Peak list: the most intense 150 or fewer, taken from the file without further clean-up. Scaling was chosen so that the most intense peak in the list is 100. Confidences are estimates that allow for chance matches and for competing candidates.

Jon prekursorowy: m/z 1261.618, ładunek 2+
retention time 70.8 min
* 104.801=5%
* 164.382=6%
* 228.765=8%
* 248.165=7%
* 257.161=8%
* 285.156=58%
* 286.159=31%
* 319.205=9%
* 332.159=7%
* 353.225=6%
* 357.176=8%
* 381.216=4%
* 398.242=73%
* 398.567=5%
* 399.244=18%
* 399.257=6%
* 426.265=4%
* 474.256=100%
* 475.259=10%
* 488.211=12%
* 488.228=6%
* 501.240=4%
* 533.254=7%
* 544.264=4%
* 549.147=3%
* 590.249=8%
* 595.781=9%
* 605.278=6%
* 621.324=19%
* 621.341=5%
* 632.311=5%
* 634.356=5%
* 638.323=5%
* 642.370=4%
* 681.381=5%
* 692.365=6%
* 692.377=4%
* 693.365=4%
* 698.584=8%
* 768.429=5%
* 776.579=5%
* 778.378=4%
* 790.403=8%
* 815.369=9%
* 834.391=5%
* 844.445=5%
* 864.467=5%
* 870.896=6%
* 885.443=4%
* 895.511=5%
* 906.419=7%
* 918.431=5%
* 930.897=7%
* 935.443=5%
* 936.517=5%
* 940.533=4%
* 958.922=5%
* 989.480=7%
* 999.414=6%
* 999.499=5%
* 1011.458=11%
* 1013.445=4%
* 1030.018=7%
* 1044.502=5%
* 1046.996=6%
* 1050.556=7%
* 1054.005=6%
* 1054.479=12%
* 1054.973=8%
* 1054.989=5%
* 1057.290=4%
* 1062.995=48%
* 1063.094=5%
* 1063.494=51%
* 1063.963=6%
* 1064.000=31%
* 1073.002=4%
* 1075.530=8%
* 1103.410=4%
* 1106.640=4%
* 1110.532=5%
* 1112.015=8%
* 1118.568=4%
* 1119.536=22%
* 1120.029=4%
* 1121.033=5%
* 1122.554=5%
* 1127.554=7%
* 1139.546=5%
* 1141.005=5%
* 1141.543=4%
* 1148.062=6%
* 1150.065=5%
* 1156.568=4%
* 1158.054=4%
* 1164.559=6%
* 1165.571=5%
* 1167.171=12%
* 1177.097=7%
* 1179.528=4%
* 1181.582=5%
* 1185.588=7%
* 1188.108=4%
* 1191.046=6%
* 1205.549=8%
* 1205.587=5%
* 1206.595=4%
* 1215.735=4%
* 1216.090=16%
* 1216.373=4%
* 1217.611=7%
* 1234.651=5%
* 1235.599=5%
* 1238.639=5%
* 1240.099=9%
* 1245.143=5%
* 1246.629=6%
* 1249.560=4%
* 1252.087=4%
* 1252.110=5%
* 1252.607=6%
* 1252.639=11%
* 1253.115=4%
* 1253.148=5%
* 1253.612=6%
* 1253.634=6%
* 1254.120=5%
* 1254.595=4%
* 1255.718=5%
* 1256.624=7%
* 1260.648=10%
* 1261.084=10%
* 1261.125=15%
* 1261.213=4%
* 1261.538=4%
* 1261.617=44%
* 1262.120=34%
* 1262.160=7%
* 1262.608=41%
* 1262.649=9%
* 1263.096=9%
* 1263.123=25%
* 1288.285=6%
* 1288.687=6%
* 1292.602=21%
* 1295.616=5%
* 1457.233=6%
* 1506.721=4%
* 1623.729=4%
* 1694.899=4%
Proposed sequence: (cam)-NLIPFDQMTIEDLNEAFPETK 70%; or anything else 30%
Fragment annotation:
y2: 248.165
a2: 257.161
b2: 285.156
int(LNE): 357.176
b3-NH3: 381.216
b3: 398.242
b3 M+1: 399.244
y4: 474.256
y4 M+1: 475.259
y5: 621.324
b5: 642.370
y6: 692.365
y6 M+1: 693.365
b7: 885.443
y8-NH3: 918.431
y8: 935.443
y18-H2O++: 1054.005
y18-NH3++: 1054.479
y18-NH3++ M+1: 1054.973
y18-NH3++ M+1: 1054.989
y18++: 1062.995
y18++ M+1: 1063.494
y18++ M+2: 1064.000
y19-H2O++: 1110.532
y19++: 1119.536
y19++ M+1: 1120.029
precursor++: 1261.617
precursor++ M+1: 1262.120
y11: 1292.602
y13: 1506.721

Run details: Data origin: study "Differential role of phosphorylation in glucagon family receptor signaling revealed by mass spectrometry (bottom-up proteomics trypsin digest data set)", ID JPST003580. Origin (species): Homo sapiens. Experimental condition: strain: FreeStyle 293-F; material: cells; treatment: vehicle (DMSO); time: 10 min. Digest: trypsin.